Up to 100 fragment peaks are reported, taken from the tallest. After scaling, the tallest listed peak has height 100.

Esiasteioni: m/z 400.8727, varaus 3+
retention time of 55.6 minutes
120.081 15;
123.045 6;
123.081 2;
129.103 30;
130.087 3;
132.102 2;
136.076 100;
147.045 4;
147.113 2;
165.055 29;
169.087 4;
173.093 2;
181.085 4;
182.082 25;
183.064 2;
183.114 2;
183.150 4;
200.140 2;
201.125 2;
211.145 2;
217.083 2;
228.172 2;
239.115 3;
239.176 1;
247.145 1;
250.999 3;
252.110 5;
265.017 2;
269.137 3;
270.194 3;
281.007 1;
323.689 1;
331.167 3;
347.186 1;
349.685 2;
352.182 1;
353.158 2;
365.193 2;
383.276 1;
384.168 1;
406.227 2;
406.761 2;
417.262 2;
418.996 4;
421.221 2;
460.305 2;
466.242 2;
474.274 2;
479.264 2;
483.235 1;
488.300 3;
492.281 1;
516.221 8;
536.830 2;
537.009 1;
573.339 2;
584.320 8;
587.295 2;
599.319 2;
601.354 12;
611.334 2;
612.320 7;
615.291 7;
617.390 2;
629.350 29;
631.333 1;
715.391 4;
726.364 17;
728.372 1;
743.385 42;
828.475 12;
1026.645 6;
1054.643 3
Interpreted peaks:
ion	m/z
imm. Y	136.076
y1	182.082
b2-17	211.145
b2	228.172
int TH	239.115
int HN	252.110
int THN	353.158
int HNL	365.193
int THNL	466.242
b4-18	474.274
b4	492.281
int YTHN	516.221
b5-18	611.334
b5-17	612.320
b5	629.350
a6	715.391
b6-17	726.364
b6	743.385
Candidates, best first:
1. KVYTHNLYY (prob. 99%)
Elemental formula: C58H81N13O15 | Theoretical neutral mass: 1199.5975 Da | Precursor mass error: -1.0 ppm | Share of listed intensity explained: 54% | Backbone bonds with an ion: 5 of 8 | Taxon: Homo sapiens | Measured neutral mass: 1199.596 Da

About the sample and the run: Sample from Homo sapiens. The sample: material: lung tumor tissue; clinical group: non-small cell lung carcinoma; extract: MHC class I immunoprecipitation (W6/32), eluted peptides. The experiment did not involve protease digestion of the sample. Spectra from orbitrap.